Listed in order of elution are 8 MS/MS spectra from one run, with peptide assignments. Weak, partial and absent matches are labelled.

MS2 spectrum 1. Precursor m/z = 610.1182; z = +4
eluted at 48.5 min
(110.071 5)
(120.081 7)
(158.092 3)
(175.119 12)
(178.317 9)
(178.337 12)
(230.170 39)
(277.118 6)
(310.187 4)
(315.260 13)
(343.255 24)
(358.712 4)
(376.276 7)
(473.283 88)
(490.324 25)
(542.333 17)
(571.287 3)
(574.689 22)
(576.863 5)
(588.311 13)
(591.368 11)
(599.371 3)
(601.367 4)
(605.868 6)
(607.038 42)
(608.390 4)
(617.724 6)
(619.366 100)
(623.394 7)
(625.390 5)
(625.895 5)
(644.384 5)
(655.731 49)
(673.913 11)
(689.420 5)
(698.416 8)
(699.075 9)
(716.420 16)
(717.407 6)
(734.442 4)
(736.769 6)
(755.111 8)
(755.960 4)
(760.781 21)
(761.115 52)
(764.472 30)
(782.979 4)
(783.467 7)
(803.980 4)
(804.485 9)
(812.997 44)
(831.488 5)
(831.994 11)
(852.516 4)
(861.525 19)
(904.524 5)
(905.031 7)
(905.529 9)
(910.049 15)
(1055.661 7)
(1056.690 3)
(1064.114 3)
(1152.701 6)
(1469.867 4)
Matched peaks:
m/z 120.08: immonium F
m/z 158.09: y1-NH3
m/z 175.12: y1
m/z 230.17: tag ion
m/z 277.12: int. FE
m/z 315.26: a1
m/z 343.26: b1
m/z 473.28: y5
m/z 490.32: b2
m/z 542.33: y11(3+)
m/z 571.29: y6-NH3
m/z 574.69: y12(3+)
m/z 588.31: y6
m/z 591.37: a3
m/z 605.87: prec-NH3(4+)
m/z 607.04: y13(3+)
m/z 619.37: b3
m/z 655.73: b11(3+)
m/z 673.91: b8-H2O(2+)
m/z 698.42: b13(3+)
m/z 699.08: y15(3+)
m/z 716.42: b4
m/z 755.11: b15(3+)
m/z 755.96: y10-NH3(2+)
m/z 764.47: y10(2+)
m/z 804.49: y11-NH3(2+)
m/z 813.00: y11(2+)
m/z 861.53: y12(2+)
m/z 910.05: y13(2+)
m/z 1055.66: int. PK(tmt)K(tmt)QN(deam)
Leading candidate: (tmt)-IFEPPPPK(tmt)K(tmt)QN(deam)GAIGR
Match probability: 0.99
Theoretical neutral mass: 2436.4462 Da
Precursor mass error: -1.0 ppm
Cleavages seen: 10 of 15
Protein: ATP-dependent RNA helicase DHX15 (DHX15, O43143)
Stretches of unproven order: P7-Q10, G12-A13, I14-G15

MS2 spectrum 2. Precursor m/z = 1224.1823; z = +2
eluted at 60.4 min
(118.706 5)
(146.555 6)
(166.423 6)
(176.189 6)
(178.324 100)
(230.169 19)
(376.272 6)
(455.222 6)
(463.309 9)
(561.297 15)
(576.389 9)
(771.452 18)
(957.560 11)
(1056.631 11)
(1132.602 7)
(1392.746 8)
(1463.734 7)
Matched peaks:
m/z 230.17: tag ion
m/z 376.27: y1
m/z 463.31: y2
m/z 576.39: y3
m/z 771.45: b5
m/z 957.56: b7
m/z 1056.63: b8
m/z 1132.60: y8-NH3
Leading candidate: AIK(tmt)NDSVVAGGGAIEMELSK(tmt)
Match probability: 0.90
Theoretical neutral mass: 2446.3507 Da
Precursor mass error: -0.3 ppm
Cleavages seen: 6 of 19
Protein: T-complex protein 1 subunit eta (CCT7, Q99832)
Stretches of unproven order: A1-D5, S6-V7, A9-E17

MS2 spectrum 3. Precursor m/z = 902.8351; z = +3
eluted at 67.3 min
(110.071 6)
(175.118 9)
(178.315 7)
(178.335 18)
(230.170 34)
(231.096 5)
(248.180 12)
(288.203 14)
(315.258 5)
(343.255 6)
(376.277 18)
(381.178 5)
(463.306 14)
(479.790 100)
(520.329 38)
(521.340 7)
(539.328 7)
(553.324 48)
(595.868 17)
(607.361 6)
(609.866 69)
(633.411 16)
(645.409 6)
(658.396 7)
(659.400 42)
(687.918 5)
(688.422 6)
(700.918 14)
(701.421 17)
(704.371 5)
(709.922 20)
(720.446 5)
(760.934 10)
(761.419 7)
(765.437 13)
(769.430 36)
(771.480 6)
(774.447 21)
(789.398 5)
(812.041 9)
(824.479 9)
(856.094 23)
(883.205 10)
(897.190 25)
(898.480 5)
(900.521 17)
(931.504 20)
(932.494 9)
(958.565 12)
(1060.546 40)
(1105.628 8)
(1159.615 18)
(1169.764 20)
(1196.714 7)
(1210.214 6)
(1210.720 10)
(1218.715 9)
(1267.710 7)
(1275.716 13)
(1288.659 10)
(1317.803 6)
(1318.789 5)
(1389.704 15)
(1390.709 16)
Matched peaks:
m/z 230.17: tag ion
m/z 231.10: int. TE
m/z 376.28: y1
m/z 463.31: y2
m/z 479.79: b5(2+)
m/z 520.33: y3
m/z 553.32: b6(2+)
m/z 609.87: b7(2+)
m/z 633.41: y4
m/z 659.40: b8(2+)
m/z 700.92: b9-H2O(2+)
m/z 701.42: b9-H2O(2+) isotope
m/z 709.92: b9(2+)
m/z 720.45: y5
m/z 765.44: b10-H2O(2+)
m/z 774.45: b10(2+)
m/z 931.50: y8
m/z 958.57: b5
m/z 1060.55: y9
m/z 1105.63: b6
m/z 1159.62: y10
m/z 1218.72: b7
m/z 1288.66: y11
m/z 1317.80: b8
m/z 1389.70: y12
m/z 1390.71: y12 isotope
Leading candidate: (tmt)-QK(tmt)GADFLVTEVEN(-nh3)GGSLGSK(tmt)
Match probability: 0.70

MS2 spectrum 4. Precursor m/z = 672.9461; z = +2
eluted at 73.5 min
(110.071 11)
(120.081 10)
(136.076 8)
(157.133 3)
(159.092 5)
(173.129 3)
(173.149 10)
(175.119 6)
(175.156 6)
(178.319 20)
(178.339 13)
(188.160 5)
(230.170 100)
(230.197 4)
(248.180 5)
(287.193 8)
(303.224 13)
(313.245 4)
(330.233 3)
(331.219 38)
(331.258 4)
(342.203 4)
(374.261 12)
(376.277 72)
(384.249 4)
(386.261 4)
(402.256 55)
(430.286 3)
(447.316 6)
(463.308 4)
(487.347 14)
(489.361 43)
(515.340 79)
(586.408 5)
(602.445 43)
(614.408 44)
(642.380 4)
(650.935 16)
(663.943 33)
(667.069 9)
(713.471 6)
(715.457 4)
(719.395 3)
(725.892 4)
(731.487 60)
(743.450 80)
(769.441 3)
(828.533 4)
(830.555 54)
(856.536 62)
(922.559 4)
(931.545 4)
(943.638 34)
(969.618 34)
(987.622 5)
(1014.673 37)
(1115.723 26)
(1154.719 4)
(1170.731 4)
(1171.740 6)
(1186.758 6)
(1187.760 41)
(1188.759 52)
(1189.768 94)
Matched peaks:
m/z 230.17: tag ion
m/z 303.22: a1
m/z 331.22: b1
m/z 342.20: int. LVE
m/z 374.26: a2
m/z 376.28: y1
m/z 384.25: b2-H2O
m/z 402.26: b2
m/z 487.35: a3
m/z 489.36: y2
m/z 515.34: b3
m/z 602.45: y3
m/z 614.41: b4
m/z 663.94: prec-H2O(2+)
m/z 713.47: y4-H2O
m/z 715.46: a5
m/z 731.49: y4
m/z 743.45: b5
m/z 830.56: y5
m/z 856.54: b6
m/z 943.64: y6
m/z 969.62: b7
m/z 1014.67: y7
Leading candidate: (tmt)-TALVELLK(tmt)
Match probability: 0.99
Theoretical neutral mass: 1343.8794 Da
Precursor mass error: -1.3 ppm
Cleavages seen: 7 of 7
Protein: Albumin (ALB, P02769)
Stretches of unproven order: none

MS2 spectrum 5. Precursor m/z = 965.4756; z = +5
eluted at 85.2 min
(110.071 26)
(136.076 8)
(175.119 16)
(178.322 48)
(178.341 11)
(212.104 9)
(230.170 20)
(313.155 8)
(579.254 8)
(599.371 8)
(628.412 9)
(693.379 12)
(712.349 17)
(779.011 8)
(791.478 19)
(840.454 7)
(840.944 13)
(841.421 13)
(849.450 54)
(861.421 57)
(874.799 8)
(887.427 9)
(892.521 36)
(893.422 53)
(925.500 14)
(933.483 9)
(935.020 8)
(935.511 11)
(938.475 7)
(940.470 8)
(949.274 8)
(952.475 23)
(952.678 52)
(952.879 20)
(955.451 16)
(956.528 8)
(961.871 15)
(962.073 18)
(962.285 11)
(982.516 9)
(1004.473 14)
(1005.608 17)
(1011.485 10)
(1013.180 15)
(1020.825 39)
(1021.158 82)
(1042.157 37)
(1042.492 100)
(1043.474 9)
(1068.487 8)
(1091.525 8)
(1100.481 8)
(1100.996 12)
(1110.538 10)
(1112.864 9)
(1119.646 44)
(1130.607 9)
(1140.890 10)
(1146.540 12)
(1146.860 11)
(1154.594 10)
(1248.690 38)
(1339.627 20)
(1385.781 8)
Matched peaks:
m/z 110.07: immonium H
m/z 136.08: immonium Y
m/z 175.12: y1
m/z 230.17: tag ion
m/z 579.25: int. PNTHE
m/z 628.41: y5
m/z 693.38: y11(2+)
m/z 712.35: b4
m/z 791.48: y6
m/z 840.45: y14-H2O(2+)
m/z 840.94: y14-NH3(2+)
m/z 849.45: y14(2+)
m/z 874.80: y20(3+)
m/z 892.52: y7
m/z 893.42: b13(2+)
m/z 1005.61: y8
m/z 1042.16: b23(3+)
m/z 1042.49: b23(3+) isotope
m/z 1100.48: b17(2+)
m/z 1119.65: y9
m/z 1248.69: y10
Leading candidate: (tmt)-GYFDEEM(ox)NRVLADPSDDTK(tmt)GFFDPNTHENLTYVQLLR picked at isotope +2
Match probability: 0.90
Theoretical neutral mass: 4820.3434 Da
Cleavages seen: 12 of 36
Protein: Epiplakin (EPPK1, P58107)
Stretches of unproven order: G1-D4, E5-D13, P14-D17, T18-D23, P24-T26, V33-L36

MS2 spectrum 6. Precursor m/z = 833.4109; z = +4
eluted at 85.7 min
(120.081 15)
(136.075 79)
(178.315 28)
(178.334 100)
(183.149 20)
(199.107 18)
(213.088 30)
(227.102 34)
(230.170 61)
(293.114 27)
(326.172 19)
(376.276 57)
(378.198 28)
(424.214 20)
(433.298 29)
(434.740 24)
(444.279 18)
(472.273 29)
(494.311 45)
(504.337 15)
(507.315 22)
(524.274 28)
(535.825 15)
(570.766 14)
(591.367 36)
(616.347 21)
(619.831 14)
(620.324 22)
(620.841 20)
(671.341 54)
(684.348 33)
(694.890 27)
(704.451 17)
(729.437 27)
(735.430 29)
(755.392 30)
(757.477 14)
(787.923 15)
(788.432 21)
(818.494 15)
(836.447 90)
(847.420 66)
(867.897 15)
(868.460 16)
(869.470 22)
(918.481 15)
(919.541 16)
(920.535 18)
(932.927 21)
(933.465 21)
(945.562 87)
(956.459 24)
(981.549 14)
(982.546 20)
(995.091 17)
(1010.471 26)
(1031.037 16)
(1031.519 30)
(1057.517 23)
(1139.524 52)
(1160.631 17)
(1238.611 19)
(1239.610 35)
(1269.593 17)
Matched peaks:
m/z 120.08: immonium F
m/z 136.08: immonium Y
m/z 230.17: tag ion
m/z 376.28: y1
m/z 433.30: y2
m/z 494.31: y7(2+)
m/z 524.27: b2
m/z 671.34: b3
m/z 694.89: y11(2+)
m/z 787.92: y13(2+)
m/z 836.45: y14(2+)
m/z 956.46: b6
m/z 1031.04: y17(2+)
m/z 1057.52: b7
m/z 1269.59: b9
Leading candidate: (tmt)-YMFPMGTPDPEYPADASQN(deam)GIRLDGK(tmt) picked at isotope +1
Match probability: 0.80

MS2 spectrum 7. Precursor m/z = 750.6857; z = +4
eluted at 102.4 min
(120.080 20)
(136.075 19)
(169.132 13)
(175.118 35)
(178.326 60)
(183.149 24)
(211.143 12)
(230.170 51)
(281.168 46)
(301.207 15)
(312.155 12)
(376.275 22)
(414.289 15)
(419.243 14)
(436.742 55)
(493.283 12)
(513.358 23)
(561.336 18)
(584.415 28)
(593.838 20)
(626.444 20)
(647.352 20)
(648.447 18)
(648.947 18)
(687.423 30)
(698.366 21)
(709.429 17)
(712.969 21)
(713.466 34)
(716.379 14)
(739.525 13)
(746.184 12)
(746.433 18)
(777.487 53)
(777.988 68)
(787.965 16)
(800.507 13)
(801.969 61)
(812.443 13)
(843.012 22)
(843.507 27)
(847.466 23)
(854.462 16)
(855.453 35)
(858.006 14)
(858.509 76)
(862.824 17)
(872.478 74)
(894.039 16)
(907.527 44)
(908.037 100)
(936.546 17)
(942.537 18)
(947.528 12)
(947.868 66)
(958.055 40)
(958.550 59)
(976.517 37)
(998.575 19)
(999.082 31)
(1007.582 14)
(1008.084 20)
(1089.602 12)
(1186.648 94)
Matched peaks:
m/z 175.12: y1
m/z 230.17: tag ion
m/z 281.17: y4(2+)
m/z 301.21: b1
m/z 312.16: int. PVD
m/z 414.29: b2
m/z 436.74: y7(2+)
m/z 493.28: y8(2+)
m/z 513.36: b3
m/z 561.34: y4
m/z 584.42: b7(2+)
m/z 626.44: b4
m/z 648.45: b9(2+)
m/z 648.95: b9(2+) isotope
m/z 698.37: int. PVDVMR
m/z 712.97: b10(2+)
m/z 713.47: b10(2+) isotope
m/z 739.53: b5
m/z 746.18: prec-NH3(4+)
m/z 746.43: prec-NH3(4+) isotope
m/z 777.49: b11(2+)
m/z 777.99: b11(2+) isotope
m/z 843.01: b12(2+)
m/z 843.51: b12(2+) isotope
m/z 854.46: y7-H2O
m/z 855.45: y7-NH3
m/z 872.48: y7
m/z 907.53: b13(2+)
m/z 908.04: b13(2+) isotope
m/z 958.06: b14(2+)
m/z 958.55: b14(2+) isotope
m/z 998.58: b15-H2O(2+)
m/z 999.08: b15-NH3(2+)
m/z 1007.58: b15(2+)
m/z 1008.08: b15(2+) isotope
Leading candidate: (tmt)-ALVILAK(tmt)GAEEMETVIPVDVMRR picked at isotope +1
Match probability: 0.99
Theoretical neutral mass: 2997.7125 Da
Cleavages seen: 16 of 22
Protein: Parkinson disease protein 7 (PARK7, Q99497)
Stretches of unproven order: A6-K7, G8-A9, P17-D19, V20-R22

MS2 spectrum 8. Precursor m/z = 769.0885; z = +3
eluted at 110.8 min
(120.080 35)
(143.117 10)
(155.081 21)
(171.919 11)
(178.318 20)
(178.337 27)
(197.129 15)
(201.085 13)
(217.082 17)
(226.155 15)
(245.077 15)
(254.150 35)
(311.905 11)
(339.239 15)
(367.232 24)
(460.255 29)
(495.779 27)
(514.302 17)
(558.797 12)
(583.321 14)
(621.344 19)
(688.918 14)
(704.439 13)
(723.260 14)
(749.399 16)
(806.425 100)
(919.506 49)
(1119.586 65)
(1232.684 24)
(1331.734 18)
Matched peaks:
m/z 120.08: immonium F
m/z 155.08: int. PG
m/z 197.13: int. VP
m/z 201.09: int. AE
m/z 217.08: int. DE-CO
m/z 245.08: int. DE
m/z 254.15: int. VPG
m/z 367.23: int. LVPG
m/z 514.30: int. PGVLF
m/z 621.34: b3
m/z 749.40: b4
m/z 806.43: b5
m/z 919.51: b6
m/z 1119.59: b8
m/z 1232.68: b9
m/z 1331.73: b10
Leading candidate: (tmt)-YIDQGIAELVPGVLFVDEV
Match probability: 0.90
Theoretical neutral mass: 2304.2456 Da
Precursor mass error: -0.8 ppm
Cleavages seen: 7 of 18
Protein: RuvB-like 1 (RUVBL1, Q9Y265)
Stretches of unproven order: Y1-D3, A7-E8, P11-V19

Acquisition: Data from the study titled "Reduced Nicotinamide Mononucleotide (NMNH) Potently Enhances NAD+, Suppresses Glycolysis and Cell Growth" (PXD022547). Origin (species): Homo sapiens. Experimental condition: material: cultured cells. Cleaved with trypsin. Peptides were fragmented with HCD and the spectra were recorded on Orbitrap Fusion Lumos.